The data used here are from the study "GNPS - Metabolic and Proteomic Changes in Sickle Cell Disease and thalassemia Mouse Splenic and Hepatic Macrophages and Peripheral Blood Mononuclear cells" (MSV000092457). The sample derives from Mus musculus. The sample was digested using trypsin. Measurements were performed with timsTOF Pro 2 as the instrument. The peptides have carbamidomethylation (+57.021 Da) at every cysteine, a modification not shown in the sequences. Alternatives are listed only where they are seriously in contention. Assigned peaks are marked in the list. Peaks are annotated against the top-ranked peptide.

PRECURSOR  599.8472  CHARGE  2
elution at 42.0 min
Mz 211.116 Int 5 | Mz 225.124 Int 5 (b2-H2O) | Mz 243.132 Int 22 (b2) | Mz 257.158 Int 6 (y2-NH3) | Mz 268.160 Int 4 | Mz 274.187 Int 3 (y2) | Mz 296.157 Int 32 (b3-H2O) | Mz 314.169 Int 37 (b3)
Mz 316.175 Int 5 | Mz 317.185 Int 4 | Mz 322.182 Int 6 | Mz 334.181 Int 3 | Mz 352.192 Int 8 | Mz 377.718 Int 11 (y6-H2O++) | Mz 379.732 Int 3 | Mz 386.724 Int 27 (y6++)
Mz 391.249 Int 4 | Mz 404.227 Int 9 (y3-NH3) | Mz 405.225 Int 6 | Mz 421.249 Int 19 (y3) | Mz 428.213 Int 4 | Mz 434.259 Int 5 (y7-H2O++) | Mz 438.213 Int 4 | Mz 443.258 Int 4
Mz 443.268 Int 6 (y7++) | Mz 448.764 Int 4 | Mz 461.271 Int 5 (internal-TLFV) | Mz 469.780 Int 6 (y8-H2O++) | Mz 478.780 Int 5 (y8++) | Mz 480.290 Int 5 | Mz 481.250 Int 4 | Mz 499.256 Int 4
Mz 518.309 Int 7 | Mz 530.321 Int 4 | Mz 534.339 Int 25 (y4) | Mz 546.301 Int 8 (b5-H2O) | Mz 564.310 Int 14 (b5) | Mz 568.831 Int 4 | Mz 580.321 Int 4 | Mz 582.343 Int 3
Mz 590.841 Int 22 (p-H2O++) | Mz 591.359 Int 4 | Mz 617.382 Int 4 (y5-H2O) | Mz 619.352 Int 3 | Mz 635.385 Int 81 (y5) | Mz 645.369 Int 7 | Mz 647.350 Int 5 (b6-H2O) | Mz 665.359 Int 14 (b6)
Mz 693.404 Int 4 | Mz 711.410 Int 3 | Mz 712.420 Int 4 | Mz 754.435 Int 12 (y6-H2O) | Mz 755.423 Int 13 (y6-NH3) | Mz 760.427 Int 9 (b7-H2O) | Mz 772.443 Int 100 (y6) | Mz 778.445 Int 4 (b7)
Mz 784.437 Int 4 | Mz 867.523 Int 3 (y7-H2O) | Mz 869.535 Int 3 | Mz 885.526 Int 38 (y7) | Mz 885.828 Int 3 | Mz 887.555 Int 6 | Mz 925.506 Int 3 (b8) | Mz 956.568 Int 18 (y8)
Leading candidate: [+27.9949]-LTALHTLFVR
Probability: 90%
Also possible: none
Calculated mass: 1197.6870 Da | Error: -6.0 ppm | Share of listed intensity explained: 80% | Bonds covered: 7 of 9 | Source protein: Eosinophil peroxidase (Epx, P49290) | Residues the ladder does not order: L1-T2, V9-R10